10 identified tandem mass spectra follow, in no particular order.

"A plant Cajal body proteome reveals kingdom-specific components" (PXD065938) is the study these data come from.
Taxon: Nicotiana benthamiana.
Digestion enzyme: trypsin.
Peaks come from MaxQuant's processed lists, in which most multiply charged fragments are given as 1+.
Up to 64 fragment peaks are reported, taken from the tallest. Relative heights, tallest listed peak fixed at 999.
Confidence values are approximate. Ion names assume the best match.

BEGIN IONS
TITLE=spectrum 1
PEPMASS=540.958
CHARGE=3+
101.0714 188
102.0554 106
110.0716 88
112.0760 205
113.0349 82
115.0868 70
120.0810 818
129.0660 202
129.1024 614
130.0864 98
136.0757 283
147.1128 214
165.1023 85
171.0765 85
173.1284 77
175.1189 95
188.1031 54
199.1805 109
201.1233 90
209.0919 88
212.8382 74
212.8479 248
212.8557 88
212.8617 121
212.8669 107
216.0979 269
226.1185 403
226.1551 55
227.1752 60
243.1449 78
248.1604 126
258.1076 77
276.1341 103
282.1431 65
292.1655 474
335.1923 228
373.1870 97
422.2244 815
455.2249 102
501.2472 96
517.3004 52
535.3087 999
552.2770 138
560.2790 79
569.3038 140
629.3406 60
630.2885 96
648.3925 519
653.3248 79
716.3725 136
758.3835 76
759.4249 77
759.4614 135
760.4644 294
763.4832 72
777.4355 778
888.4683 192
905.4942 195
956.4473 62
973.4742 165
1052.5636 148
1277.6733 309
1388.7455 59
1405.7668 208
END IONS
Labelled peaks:
- y1 +K, 147.11
- y2 +T, 248.16
- y3 +S, 335.19
- y4 +S, 422.22
- y5 +I, 535.31
- y6 +I, 648.39
- y7 +E, 777.44
- y8 +Q, 905.49
- y9 +F, 1052.56
- y11 +PQ, 1277.67
- y12 +K, 1405.77
- b2 +TN, 216.10
- b5 +KPQ, 569.30
- b6 +F, 716.37
- b8 +QE, 973.47
- y1-H2O, 129.10
- y1-NH3, 130.09
- y5-H2O, 517.30
- y7-H2O, 759.42
- y8-NH3, 888.47
- y12-NH3, 1388.75
- b5-NH3, 552.28
- b8-NH3, 956.45
- a2, 188.10
- int. IS-CO, 173.13
- int. II-CO, 199.18
- int. IS, 201.12
- int. PQ, 226.12
- int. KP, 226.16
- int. II, 227.18
- int. NK, 243.14
- int. QE, 258.11
- int. QF, 276.13
- int. PQF, 373.19
- int. PQFQ, 501.25
- int. PQFQE, 630.29
- immonium Q, 101.07
- immonium E, 102.06
- immonium F, 120.08
Proposed sequence: TNKPQFQEIISSTK (near certain)

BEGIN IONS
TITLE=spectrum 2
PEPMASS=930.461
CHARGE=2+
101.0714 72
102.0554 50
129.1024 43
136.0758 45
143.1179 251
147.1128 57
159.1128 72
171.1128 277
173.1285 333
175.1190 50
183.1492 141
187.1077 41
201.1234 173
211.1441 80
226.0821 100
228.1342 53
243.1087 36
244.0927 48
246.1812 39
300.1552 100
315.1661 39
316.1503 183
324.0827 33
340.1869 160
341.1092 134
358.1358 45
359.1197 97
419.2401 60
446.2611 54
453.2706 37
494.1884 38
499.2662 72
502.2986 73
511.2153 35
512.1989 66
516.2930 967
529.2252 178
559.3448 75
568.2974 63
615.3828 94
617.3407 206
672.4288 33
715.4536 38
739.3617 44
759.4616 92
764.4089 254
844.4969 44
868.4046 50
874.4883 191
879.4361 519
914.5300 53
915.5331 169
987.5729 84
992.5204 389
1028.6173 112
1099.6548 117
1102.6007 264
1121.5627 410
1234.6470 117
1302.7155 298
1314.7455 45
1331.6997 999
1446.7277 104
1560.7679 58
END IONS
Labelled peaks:
- y1 +R, 175.12
- y3 +PF, 419.24
- y4 +P, 516.29
- y5 +T, 617.34
- y6 +F, 764.41
- y7 +D, 879.44
- y8 +I, 992.52
- y9 +E, 1121.56
- y10 +I, 1234.65
- y11 +P, 1331.70
- y12 +D, 1446.73
- y13 +N, 1560.77
- b2 +GL, 171.11
- b3 +E, 300.16
- b5 +ND, 529.23
- b7 +PI, 739.36
- b8 +E, 868.40
- y4-NH3, 499.27
- b5-H2O, 511.22
- b5-NH3, 512.20
- a2, 143.12
- int. PI-CO, 183.15
- int. PI, 211.14
- int. EN-H2O, 226.08
- int. EN, 244.09
- int. PIE, 340.19
- int. END-H2O, 341.11
- int. END, 359.12
- int. PIEI, 453.27
- int. PIEID, 568.30
- immonium E, 102.06
Proposed sequence: GLENDPIEIDFTPPFR (near certain)

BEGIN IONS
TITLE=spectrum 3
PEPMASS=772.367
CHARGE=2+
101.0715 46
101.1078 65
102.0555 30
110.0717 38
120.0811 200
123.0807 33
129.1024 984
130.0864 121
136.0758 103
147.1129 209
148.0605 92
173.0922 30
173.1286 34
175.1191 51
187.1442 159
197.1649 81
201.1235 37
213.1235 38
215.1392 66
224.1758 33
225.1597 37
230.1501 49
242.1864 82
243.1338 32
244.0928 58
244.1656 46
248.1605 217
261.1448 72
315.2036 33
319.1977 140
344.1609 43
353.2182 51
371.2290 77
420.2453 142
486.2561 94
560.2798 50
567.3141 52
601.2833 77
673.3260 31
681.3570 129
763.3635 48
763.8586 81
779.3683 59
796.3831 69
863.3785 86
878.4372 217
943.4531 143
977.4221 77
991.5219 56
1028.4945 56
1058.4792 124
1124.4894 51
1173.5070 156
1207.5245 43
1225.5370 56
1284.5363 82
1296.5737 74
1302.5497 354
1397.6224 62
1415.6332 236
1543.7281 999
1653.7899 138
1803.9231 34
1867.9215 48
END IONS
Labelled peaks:
- y1 +K, 147.11
- y2 +T, 248.16
- y3 +A, 319.20
- y4 +T, 420.25
- y5 +F, 567.31
- y6 +N, 681.36
- y7 +D, 796.38
- y8 +F, 943.45
- y9 +D, 1058.48
- y10 +D, 1173.51
- y11 +E, 1302.55
- y12 +L, 1415.63
- b2 +KL, 242.19
- b3 +E, 371.23
- b4 +D, 486.26
- b5 +D, 601.28
- b7 +FD, 863.38
- b8 +N, 977.42
- b9 +F, 1124.49
- b10 +T, 1225.54
- b11 +A, 1296.57
- b12 +T, 1397.62
- y1-H2O, 129.10
- y1-NH3, 130.09
- y2-H2O, 230.15
- y11-H2O, 1284.54
- b2-H2O, 224.18
- b2-NH3, 225.16
- b3-H2O, 353.22
- b10-H2O, 1207.52
- a1, 101.11
- precursor-H2O++, 763.36
- precursor-NH3++, 763.86
- precursor, 1543.73
- int. TA, 173.09
- int. LE-CO, 215.14
- int. LE, 243.13
- immonium E, 102.06
- immonium F, 120.08
Proposed sequence: KLEDDFDNFTATK (near certain)

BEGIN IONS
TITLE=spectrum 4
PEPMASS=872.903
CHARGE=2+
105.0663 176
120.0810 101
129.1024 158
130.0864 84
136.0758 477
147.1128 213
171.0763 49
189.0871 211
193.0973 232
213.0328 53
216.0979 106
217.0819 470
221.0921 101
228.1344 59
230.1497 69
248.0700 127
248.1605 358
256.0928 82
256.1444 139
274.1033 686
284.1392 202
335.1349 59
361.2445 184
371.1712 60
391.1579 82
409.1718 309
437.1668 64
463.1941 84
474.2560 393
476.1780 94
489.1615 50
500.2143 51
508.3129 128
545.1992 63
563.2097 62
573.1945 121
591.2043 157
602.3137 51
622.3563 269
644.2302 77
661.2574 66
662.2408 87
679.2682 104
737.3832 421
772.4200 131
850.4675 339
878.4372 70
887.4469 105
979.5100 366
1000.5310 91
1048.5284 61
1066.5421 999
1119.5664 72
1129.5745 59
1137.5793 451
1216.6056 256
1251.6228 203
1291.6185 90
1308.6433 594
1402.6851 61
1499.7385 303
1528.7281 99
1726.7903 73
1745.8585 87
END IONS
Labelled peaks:
- y1 +K, 147.11
- y2 +T, 248.16
- y3 +L, 361.24
- y4 +F, 508.31
- y5 +N, 622.36
- y6 +D, 737.38
- y7 +I, 850.47
- y8 +E, 979.51
- y9 +S, 1066.54
- y10 +A, 1137.58
- y11 +N, 1251.62
- y12 +G, 1308.64
- y14 +GY, 1528.73
- b2 +SE, 217.08
- b3 +G, 274.10
- b4 +Y, 437.17
- b7 +GNA, 679.27
- y1-H2O, 129.10
- y1-NH3, 130.09
- y2-H2O, 230.15
- y9-H2O, 1048.53
- y10-H2O, 1119.57
- y12-NH3, 1291.62
- b3-H2O, 256.09
- b5-H2O, 476.18
- b6-NH3, 591.20
- b7-H2O, 661.26
- b7-NH3, 662.24
- a2, 189.09
- a4, 409.17
- int. GY-CO, 193.10
- int. GY, 221.09
- int. YGN, 335.13
- immonium F, 120.08
- immonium Y, 136.08
Proposed sequence: SEGYGNASEIDNFLTK (near certain)

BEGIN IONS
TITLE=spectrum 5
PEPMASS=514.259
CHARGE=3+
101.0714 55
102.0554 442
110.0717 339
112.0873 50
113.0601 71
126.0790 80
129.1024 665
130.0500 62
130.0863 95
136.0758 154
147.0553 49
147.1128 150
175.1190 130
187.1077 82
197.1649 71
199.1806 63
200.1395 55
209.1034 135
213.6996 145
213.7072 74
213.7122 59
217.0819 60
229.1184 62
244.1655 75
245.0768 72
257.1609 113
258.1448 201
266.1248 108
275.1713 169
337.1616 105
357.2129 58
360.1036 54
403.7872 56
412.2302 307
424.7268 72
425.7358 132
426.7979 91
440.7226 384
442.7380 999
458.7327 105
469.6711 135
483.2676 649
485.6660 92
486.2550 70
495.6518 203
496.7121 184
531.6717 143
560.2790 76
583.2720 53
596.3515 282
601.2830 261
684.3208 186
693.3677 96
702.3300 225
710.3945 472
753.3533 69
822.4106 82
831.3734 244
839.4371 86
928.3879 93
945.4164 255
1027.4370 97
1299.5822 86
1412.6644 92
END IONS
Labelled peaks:
- y1 +K, 147.11
- y2 +Q, 275.17
- y3 +H, 412.23
- y4 +A, 483.27
- y5 +L, 596.35
- y6 +N, 710.39
- y7 +E, 839.44
- y11, 1299.58
- y12 +L, 1412.66
- b3 +KLD, 357.21
- b4 +E, 486.26
- b5 +D, 601.28
- b6 +T, 702.33
- b7 +E, 831.37
- b8 +N, 945.42
- y1-H2O, 129.10
- y1-NH3, 130.09
- y2-H2O, 257.16
- y2-NH3, 258.14
- y6-NH3, 693.37
- y7-NH3, 822.41
- b5-H2O, 583.27
- b6-H2O, 684.32
- b8-NH3, 928.39
- int. AH, 209.10
- int. DT, 217.08
- int. LD, 229.12
- int. DE, 245.08
- int. HQ, 266.12
- int. AHQ, 337.16
- int. DED, 360.10
- immonium Q, 101.07
- immonium E, 102.06
- immonium H, 110.07
Proposed sequence: KLDEDTENLAHQK (near certain)

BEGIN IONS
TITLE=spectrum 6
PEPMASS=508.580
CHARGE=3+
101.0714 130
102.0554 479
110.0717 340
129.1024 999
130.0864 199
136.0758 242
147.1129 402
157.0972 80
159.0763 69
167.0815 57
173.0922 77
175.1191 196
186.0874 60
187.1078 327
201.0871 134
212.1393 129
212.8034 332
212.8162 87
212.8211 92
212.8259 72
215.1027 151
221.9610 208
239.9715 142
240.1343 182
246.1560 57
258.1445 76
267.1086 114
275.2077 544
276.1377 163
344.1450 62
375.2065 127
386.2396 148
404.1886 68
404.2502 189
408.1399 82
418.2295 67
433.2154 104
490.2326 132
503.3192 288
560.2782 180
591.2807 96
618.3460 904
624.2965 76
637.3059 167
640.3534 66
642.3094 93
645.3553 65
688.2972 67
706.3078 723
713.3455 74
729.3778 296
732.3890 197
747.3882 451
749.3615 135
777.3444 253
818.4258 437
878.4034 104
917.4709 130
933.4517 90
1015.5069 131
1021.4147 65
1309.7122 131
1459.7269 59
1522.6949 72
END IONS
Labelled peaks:
- y1 +K, 147.11
- y2 +K, 275.21
- y3 +E, 404.25
- y4 +V, 503.32
- y5 +D, 618.35
- y6 +E, 747.39
- y7 +A, 818.43
- y8 +D, 933.45
- b2 +M(ox)K, 276.14
- b3 +V, 375.21
- b4 +D, 490.23
- b5 +T, 591.28
- b6 +D, 706.31
- b7 +A, 777.34
- b9 +ED, 1021.41
- y1-H2O, 129.10
- y1-NH3, 130.09
- y3-H2O, 386.24
- y6-H2O, 729.38
- b2-CH4SO, 212.14
- b6-CH4SO, 642.31
- b6-H2O, 688.30
- b7-CH4SO, 713.35
- int. AE-CO, 173.09
- int. VD-CO, 187.11
- int. AE, 201.09
- int. VD, 215.10
- int. EK-H2O, 240.13
- int. EK, 258.14
- int. EDV, 344.15
- immonium E, 102.06
Proposed sequence: M(ox)KVDTDAEDVEKK (near certain)

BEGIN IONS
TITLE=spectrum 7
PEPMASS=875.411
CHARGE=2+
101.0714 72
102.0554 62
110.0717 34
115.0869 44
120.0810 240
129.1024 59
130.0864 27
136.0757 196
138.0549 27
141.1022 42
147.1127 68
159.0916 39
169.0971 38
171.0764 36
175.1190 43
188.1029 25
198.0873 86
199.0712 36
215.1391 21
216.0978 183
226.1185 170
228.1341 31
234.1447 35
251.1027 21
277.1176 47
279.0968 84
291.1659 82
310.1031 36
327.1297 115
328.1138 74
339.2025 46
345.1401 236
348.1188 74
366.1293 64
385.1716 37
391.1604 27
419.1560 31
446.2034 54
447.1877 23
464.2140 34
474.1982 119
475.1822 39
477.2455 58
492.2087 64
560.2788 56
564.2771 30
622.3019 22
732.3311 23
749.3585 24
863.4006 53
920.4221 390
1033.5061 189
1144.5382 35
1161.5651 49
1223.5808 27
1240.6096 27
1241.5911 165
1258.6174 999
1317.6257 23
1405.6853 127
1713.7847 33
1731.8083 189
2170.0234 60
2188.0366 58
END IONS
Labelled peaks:
- y1 +K, 147.11
- y2 +S, 234.14
- y3 +G, 291.17
- y4 +W, 477.25
- y5 +S, 564.28
- y7 +QG, 749.36
- y8 +N, 863.40
- y9 +G, 920.42
- y10 +L, 1033.51
- y11 +Q, 1161.57
- y12 +P, 1258.62
- y13 +F, 1405.69
- b2 +QS, 216.10
- b3 +E, 345.14
- b4 +F, 492.21
- y1-H2O, 129.10
- y1-NH3, 130.09
- y7-NH3, 732.33
- y11-NH3, 1144.54
- y12-H2O, 1240.61
- y12-NH3, 1241.59
- b2-H2O, 198.09
- b2-NH3, 199.07
- b3-H2O, 327.13
- b3-NH3, 328.11
- b4-H2O, 474.20
- b4-NH3, 475.18
- a1, 101.07
- a2, 188.10
- a4, 464.21
- int. PQ, 226.12
- int. EF, 277.12
- int. PQL, 339.20
- immonium E, 102.06
- immonium F, 120.08
- immonium W, 159.09
Proposed sequence: QSEFPQLGNQGSWGSK (near certain)

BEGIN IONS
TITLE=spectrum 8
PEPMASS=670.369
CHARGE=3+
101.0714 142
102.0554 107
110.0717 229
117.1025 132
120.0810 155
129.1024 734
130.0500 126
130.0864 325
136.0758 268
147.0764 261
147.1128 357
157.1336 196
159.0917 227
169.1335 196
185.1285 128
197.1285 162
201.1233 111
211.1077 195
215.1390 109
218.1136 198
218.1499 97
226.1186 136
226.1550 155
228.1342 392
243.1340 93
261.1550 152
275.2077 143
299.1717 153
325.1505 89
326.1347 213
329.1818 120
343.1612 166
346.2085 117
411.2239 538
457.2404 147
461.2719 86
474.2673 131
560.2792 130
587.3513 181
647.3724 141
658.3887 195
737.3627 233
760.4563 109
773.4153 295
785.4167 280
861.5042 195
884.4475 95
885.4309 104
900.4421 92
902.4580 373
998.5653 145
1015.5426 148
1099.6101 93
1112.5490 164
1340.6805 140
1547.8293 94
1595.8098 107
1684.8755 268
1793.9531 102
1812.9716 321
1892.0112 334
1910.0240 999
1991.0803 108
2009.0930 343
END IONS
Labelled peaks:
- y1 +K, 147.11
- y2 +N, 261.16
- y4 +SL, 461.27
- y6 +SV, 647.37
- y7 +L, 760.46
- y8 +T, 861.50
- y9 +H, 998.57
- y10 +T, 1099.61
- y15, 1684.88
- y16 +K, 1812.97
- y17 +P, 1910.02
- b2 +VP, 197.13
- y1-H2O, 129.10
- y1-NH3, 130.09
- y17-H2O, 1892.01
- a2, 169.13
- precursor, 2009.09
- immonium E, 102.06
- immonium H, 110.07
Proposed sequence: VPKDDLEITHTLSVSLNK (near certain)

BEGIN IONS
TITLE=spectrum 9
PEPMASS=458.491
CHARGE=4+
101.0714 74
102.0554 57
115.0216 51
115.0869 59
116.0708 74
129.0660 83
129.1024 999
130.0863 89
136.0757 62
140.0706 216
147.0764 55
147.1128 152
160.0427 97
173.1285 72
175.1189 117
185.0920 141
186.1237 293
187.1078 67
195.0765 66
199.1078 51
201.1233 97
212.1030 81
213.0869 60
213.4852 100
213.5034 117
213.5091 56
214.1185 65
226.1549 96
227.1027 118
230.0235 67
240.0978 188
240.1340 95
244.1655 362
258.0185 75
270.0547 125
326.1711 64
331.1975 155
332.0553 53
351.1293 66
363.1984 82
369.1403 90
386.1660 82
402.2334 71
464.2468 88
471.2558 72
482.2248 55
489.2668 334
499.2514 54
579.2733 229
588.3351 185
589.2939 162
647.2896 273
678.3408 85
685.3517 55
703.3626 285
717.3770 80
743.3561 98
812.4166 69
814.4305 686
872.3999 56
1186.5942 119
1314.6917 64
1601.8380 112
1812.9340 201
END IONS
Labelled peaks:
- y1 +K, 147.11
- y2 +P, 244.17
- y3 +S, 331.20
- y4 +A, 402.23
- y5 +S, 489.27
- y6 +V, 588.34
- y7 +E, 717.38
- y8 +P, 814.43
- y11 +DEK, 1186.59
- y12 +K, 1314.69
- y15 +SSL, 1601.84
- y1-H2O, 129.10
- y1-NH3, 130.09
- y2-H2O, 226.15
- y5-H2O, 471.26
- b2-H2O, 212.10
- b2-NH3, 213.09
- b4-H2O, 386.17
- b5-H2O, 499.25
- b7-NH3, 743.36
- b8-NH3, 872.40
- a1, 101.07
- int. PEV, 326.17
- immonium E, 102.06
Proposed sequence: QTSSLKDEKPEVSASPK (near certain)

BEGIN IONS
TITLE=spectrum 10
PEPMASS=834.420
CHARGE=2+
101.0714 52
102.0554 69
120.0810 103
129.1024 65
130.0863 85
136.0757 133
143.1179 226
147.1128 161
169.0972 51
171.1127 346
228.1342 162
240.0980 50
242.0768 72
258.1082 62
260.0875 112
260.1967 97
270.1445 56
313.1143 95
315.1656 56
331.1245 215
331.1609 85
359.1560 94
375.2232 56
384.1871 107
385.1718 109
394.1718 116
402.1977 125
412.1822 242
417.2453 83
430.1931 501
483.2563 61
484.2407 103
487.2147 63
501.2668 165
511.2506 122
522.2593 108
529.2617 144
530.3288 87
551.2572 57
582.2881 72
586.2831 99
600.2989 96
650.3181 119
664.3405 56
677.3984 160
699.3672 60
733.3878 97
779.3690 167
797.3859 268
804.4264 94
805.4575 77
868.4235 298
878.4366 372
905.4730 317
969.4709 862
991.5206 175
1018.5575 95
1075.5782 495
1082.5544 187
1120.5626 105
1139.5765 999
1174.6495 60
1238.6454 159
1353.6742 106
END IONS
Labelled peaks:
- y1 +K, 147.11
- y2 +I, 260.20
- y3 +D, 375.22
- y4 +M(ox), 522.26
- y5 +Q, 650.32
- y6 +F, 797.39
- y7 +A, 868.42
- y8 +T, 969.47
- y9 +I, 1082.55
- y10 +G, 1139.58
- y11 +V, 1238.65
- y12 +D, 1353.67
- b2 +VA, 171.11
- b3 +G, 228.13
- b4 +S, 315.17
- b5 +D, 430.19
- b6 +V, 529.26
- b7 +G, 586.28
- b8 +I, 699.37
- y1-H2O, 129.10
- y1-NH3, 130.09
- y6-CH4SO, 733.39
- y6-H2O, 779.37
- y7-CH4SO, 804.43
- y8-CH4SO, 905.47
- y9-CH4SO, 1018.56
- y10-CH4SO, 1075.58
- y11-CH4SO, 1174.65
- b5-H2O, 412.18
- b6-H2O, 511.25
- a2, 143.12
- a5, 402.20
- a6, 501.27
- int. GSD-H2O, 242.08
- int. GSD, 260.09
- int. AGSD, 331.12
- int. GSDV, 359.16
- immonium Q, 101.07
- immonium F, 120.08
Proposed sequence: VAGSDVGITAFQM(ox)DIK (near certain)